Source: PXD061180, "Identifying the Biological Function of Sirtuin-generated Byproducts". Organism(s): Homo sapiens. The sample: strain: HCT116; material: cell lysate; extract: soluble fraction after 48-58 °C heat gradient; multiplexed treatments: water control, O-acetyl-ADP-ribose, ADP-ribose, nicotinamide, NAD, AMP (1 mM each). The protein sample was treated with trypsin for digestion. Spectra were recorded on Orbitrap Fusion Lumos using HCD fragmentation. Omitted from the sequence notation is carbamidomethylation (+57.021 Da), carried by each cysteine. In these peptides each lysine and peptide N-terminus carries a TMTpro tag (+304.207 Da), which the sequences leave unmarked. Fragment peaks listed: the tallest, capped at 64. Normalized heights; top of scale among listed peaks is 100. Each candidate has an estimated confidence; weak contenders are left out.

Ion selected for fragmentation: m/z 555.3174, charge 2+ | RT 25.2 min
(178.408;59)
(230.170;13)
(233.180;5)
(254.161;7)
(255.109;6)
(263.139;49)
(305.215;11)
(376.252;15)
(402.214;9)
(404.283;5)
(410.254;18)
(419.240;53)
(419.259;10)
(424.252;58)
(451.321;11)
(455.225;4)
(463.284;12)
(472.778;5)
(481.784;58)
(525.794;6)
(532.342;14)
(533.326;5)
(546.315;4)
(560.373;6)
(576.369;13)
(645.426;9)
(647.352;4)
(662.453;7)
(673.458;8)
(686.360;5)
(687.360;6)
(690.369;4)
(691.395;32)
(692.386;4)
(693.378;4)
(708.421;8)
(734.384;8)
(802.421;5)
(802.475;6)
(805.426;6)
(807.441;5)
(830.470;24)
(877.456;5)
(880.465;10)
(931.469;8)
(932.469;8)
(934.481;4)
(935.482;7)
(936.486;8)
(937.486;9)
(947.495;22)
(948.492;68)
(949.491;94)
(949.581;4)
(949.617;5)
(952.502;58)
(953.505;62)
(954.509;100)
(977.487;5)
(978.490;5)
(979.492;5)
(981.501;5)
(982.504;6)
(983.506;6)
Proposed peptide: ASLDRPF
ID confidence: 98%
Mods: only the fixed ones
Explained intensity: 27%
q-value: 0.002
Source protein: Dolichyl-diphosphooligosaccharide--protein glycosyltransferase subunit 2 (RPN2, P04844)
Protein positions: 39-45
Species: Homo sapiens
Neutral mass: 1108.620 Da
Stretches of unproven order: none
Peaks accounted for:
263.14,y2
305.22,whole tag
376.25,b1
402.21,y3-17
419.24,y3
424.25,b5^2
463.28,b2
472.78,b6^2
546.32,prec-18^2
576.37,b3
647.35,y5
691.40,b4
734.38,y6
830.47,b5-17